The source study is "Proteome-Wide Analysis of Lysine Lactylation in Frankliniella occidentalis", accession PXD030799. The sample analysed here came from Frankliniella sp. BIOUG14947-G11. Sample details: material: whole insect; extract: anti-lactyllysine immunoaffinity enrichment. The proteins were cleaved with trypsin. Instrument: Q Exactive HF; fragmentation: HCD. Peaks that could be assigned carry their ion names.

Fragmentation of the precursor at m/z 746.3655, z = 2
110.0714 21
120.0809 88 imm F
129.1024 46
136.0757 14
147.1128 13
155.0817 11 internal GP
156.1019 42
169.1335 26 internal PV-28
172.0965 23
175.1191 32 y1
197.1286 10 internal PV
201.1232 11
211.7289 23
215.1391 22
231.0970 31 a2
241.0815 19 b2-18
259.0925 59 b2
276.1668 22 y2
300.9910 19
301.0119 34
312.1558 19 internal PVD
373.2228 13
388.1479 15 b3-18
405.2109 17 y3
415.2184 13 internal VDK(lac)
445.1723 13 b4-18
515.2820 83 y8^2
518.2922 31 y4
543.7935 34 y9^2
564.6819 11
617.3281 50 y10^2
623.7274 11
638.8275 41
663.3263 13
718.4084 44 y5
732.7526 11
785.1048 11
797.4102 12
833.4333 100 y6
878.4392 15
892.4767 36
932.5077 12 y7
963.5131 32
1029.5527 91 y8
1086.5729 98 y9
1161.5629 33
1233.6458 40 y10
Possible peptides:
1. EEFGPVDK(lac)LETR - 0.90
Molecular formula: C65H102N16O24 | Monoisotopic mass: 1490.7253 Da | Observed mass: 1490.716 Da | Order not fixed by the main ion series: none